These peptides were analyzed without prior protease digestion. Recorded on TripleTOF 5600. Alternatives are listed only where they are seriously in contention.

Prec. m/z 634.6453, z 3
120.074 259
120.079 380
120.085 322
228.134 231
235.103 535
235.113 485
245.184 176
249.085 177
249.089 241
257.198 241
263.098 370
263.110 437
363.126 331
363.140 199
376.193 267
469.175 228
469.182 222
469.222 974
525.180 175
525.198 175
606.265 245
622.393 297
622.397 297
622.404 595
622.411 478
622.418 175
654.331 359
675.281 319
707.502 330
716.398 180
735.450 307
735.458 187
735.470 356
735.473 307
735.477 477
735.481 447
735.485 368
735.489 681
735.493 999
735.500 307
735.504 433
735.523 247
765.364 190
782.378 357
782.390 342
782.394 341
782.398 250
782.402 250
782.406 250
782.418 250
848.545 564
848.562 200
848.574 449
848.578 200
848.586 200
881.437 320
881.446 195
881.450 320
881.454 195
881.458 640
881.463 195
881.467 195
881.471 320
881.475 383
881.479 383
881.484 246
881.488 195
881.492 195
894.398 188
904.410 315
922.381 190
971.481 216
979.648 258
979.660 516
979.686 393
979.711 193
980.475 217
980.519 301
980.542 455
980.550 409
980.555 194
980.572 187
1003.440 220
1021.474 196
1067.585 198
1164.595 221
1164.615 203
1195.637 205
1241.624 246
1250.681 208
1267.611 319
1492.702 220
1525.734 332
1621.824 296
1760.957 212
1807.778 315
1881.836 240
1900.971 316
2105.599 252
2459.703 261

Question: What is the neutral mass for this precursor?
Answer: Subtract 1.00728 from the m/z and multiply the result by 3: 1900.914 Da.

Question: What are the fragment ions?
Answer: 654.331 (y6) | 782.394 (y7) | 881.463 (y8) | 980.542 (y9) | 1067.585 (y10) | 1164.615 (y11) | 263.098 (b2) | 376.193 (b3) | 922.381 (b8) | 1021.474 (b9) | 765.364 (y7-NH3) | 1621.824 (y15-H2O) | 606.265 (b5-H2O) | 904.410 (b8-H2O) | 1003.440 (b9-H2O) | 235.103 (a2) | 894.398 (a8) | 120.079 (immonium F)

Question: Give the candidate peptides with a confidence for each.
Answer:
1. DFITM(+15.99)NPSVVQRAFGGF: high, 99%

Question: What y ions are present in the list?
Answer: y6, y7, y8, y9, y10 and y11.